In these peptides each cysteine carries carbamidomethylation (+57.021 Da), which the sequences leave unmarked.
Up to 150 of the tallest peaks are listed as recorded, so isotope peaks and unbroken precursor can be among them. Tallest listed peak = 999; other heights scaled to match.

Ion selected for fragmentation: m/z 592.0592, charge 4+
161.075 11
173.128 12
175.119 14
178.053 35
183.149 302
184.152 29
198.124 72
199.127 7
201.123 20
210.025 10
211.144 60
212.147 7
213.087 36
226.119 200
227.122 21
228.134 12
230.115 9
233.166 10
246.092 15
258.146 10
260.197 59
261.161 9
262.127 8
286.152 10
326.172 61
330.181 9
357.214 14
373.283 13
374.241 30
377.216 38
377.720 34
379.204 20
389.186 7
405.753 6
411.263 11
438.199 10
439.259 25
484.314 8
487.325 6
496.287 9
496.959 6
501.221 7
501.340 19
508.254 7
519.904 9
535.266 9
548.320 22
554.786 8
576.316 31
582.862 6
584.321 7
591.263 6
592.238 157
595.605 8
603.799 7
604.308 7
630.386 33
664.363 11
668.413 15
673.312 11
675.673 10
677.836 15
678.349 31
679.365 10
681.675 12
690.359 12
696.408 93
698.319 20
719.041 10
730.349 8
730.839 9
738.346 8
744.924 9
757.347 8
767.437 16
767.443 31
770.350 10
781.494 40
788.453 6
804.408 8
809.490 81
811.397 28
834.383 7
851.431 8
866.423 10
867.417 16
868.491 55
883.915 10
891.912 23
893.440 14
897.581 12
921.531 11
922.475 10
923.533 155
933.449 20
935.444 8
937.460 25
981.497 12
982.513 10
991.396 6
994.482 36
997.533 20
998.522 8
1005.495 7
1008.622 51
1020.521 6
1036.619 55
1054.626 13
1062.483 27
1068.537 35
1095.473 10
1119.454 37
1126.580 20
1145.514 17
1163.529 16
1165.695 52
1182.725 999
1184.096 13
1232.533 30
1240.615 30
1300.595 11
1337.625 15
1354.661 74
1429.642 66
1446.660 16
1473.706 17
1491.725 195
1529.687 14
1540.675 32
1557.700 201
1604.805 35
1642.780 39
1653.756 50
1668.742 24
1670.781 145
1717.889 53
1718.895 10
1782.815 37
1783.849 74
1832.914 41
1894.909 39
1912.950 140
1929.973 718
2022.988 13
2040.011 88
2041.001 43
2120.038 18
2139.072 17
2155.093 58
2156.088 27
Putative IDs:
1. PIPQPDLLHNNEETHEQILK	95%
Modified residues: none
Formula: C104H165N29O34
Precursor error: +0.1 ppm
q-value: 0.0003
From protein: Large ribosomal subunit protein mL42 (Mrpl42, Q9CPV3)
Residues: 73-92
Taxon: Mus musculus
Neutral mass: 2364.208 Da
Fragment annotation:
260.197	y2
373.283	y3
501.340	y4
630.386	y5
767.443	y6
868.491	y7
997.533	y8
1126.580	y9
1240.615	y10
1354.661	y11
677.836	y11^2
1491.725	y12
1604.805	y13
1717.889	y14
1832.914	y15
1929.973	y16
2155.093	y18
211.144	b2
484.314	y4-17
1337.625	y11-17
1473.706	y12-18
1912.950	y16-17
2040.011	y17-18
1020.521	y17-18^2
183.149	a2
326.172	internal-PDL
438.199	internal-PQPD
439.259	internal-PDLL
508.254	internal-HEQI
576.316	internal-PDLLH
664.363	internal-PQPDLL
690.359	internal-PDLLHN
184.152	a2+i
212.147	b2+i
1718.895	y14+i
2041.001	y17-18+i
2156.088	y18+i

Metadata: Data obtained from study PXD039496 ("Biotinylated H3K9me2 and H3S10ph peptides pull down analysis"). The analysed material came from Mus musculus. Sample details: strain: EGFP-SSC cell line; material: spermatogonial stem cell lysate; time: 48 h differentiation co-culture; extract: biotin-streptavidin peptide pull-down, on-bead digest. The proteins were cleaved with trypsin. Spectrometer: Orbitrap Fusion Lumos. Processing: isotope clusters collapsed and converted to charge 1; other peaks left as measured.